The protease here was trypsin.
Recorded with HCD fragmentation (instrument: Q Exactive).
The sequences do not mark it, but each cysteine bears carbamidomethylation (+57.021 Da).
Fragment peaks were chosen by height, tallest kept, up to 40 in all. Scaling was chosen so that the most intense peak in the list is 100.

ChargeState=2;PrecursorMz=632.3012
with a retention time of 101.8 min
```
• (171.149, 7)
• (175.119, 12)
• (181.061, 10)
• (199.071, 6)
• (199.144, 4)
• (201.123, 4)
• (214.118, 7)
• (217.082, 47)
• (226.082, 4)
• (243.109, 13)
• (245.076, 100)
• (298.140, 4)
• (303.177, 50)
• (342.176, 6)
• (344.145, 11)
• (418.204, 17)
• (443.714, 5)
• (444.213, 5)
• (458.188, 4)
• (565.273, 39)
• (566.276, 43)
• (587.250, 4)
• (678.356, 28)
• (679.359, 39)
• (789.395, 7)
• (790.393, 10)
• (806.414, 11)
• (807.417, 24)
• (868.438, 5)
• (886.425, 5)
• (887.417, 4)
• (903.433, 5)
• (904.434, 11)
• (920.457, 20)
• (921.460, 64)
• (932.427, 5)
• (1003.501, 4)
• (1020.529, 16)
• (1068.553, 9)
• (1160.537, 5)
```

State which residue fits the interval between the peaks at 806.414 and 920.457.
It works out to 114.043, which fits asparagine (N) (residue mass 114.043).

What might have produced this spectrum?
DEVNQLFDGAR, 0.99

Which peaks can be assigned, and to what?
| m/z | ion |
|---|---|
| 175.119 | y1 |
| 303.177 | y3 |
| 418.204 | y4 |
| 565.273 | y5 |
| 678.356 | y6 |
| 806.414 | y7 |
| 920.457 | y8 |
| 245.076 | b2 |
| 344.145 | b3 |
| 458.188 | b4 |
| 789.395 | y7-NH3 |
| 903.433 | y8-NH3 |
| 566.276 | y10-NH3^2 |
| 217.082 | a2 |
| 214.118 | int(VN) |
| 243.109 | int(NQ) |
| 342.176 | int(VNQ) |

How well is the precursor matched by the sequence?
m/z calculated: 632.3018. Resulting error: -1.0 ppm.

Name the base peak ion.
The peak at m/z 245.076 is the ion b2, which here means the first 2 residues (DE), charge 1+.

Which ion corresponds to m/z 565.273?
m/z 565.273 is assigned as y5, that is, the last 5 residues (FDGAR), charge 1+.